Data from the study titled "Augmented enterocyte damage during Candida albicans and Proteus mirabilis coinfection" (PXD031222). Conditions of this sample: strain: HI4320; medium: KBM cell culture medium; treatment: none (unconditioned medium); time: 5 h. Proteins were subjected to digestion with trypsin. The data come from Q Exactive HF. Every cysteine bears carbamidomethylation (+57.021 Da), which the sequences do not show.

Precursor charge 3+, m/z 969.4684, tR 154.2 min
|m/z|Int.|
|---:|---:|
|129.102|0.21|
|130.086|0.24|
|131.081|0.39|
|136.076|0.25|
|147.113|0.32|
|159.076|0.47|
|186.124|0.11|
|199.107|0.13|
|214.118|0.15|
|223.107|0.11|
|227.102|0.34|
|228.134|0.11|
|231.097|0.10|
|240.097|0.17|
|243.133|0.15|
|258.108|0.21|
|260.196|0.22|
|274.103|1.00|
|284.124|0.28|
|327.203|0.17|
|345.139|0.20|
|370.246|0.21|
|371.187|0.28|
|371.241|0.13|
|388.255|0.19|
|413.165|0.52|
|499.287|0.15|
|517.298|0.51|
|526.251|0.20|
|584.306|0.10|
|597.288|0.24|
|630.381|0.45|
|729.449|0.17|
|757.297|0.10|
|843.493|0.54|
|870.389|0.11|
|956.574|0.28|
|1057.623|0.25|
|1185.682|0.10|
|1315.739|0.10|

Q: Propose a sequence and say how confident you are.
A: SADAPEGELASYGNTEEQTINVLEQIK
Est. probability: 99%

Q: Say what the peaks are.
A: 274.103 -> b3; 843.493 -> y7; 413.165 -> DAPE internal; 517.298 -> y4; 159.076 -> b2; 630.381 -> y5; 131.081 -> a2; 227.102 -> PE internal; 147.113 -> y1; 284.124 -> DAP internal; 956.574 -> y8; 1057.623 -> y9; 136.076 -> imm Y; 130.086 -> y1-NH3; 597.288 -> PEGELA internal; 260.196 -> y2; 258.108 -> EQ internal; 370.246 -> y3-H2O; 129.102 -> y1-H2O; 526.251 -> PEGEL internal; 345.139 -> b4; 388.255 -> y3; 729.449 -> y6; 240.097 -> EQ-H2O internal; 327.203 -> INV internal; 243.133 -> EL internal; 499.287 -> y4-H2O; 214.118 -> NV internal; 199.107 -> PE-CO internal; 186.124 -> NV-CO internal; 870.389 -> b9; 228.134 -> IN internal; 757.297 -> b8; 231.097 -> TE internal; 1185.682 -> y10

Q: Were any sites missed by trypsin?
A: No missed sites.